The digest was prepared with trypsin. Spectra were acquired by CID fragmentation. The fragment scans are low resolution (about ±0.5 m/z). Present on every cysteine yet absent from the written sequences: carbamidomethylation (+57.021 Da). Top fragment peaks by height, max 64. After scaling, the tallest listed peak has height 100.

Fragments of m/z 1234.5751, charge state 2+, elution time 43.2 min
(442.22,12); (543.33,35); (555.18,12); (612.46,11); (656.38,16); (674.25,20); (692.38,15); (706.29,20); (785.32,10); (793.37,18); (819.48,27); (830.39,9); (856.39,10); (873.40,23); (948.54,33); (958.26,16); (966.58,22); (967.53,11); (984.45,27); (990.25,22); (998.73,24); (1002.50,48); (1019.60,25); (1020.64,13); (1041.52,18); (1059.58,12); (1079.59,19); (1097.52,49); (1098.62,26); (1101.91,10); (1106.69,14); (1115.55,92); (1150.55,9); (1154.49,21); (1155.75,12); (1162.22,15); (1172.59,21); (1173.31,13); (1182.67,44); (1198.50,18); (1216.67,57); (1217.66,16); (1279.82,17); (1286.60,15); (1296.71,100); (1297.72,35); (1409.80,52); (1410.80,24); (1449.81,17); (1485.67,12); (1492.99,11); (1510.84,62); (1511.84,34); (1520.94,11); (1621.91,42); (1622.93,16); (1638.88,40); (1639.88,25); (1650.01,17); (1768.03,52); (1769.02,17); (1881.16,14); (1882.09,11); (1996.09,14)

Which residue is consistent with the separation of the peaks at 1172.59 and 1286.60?
They sit 114.01 apart, and that matches asparagine (N) (residue mass 114.04).

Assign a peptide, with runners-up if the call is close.
AGQTDDLEQTINYAELYHVCK
Est. probability: 99%

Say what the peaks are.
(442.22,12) n/a; (543.33,35) y4; (555.18,12) n/a; (612.46,11) n/a; (656.38,16) n/a; (674.25,20) n/a; (692.38,15) n/a; (706.29,20) y5; (785.32,10) n/a; (793.37,18) n/a; (819.48,27) y6; (830.39,9) b8; (856.39,10) n/a; (873.40,23) n/a; (948.54,33) y7; (958.26,16) n/a; (966.58,22) n/a; (967.53,11) n/a; (984.45,27) n/a; (990.25,22) n/a; (998.73,24) y16^2+; (1002.50,48) n/a; (1019.60,25) y8; (1020.64,13) y8 13C; (1041.52,18) b10-H2O; (1059.58,12) b10; (1079.59,19) n/a; (1097.52,49) n/a; (1098.62,26) n/a; (1101.91,10) n/a; (1106.69,14) y18^2+; (1115.55,92) n/a; (1150.55,9) n/a; (1154.49,21) n/a; (1155.75,12) n/a; (1162.22,15) n/a; (1172.59,21) b11; (1173.31,13) n/a; (1182.67,44) y9; (1198.50,18) n/a; (1216.67,57) n/a; (1217.66,16) n/a; (1279.82,17) n/a; (1286.60,15) b12; (1296.71,100) y10; (1297.72,35) y10 13C; (1409.80,52) y11; (1410.80,24) y11 13C; (1449.81,17) b13; (1485.67,12) n/a; (1492.99,11) n/a; (1510.84,62) y12; (1511.84,34) y12 13C; (1520.94,11) n/a; (1621.91,42) n/a; (1622.93,16) n/a; (1638.88,40) y13; (1639.88,25) y13 13C; (1650.01,17) n/a; (1768.03,52) y14; (1769.02,17) y14 13C; (1881.16,14) y15; (1882.09,11) y15 13C; (1996.09,14) y16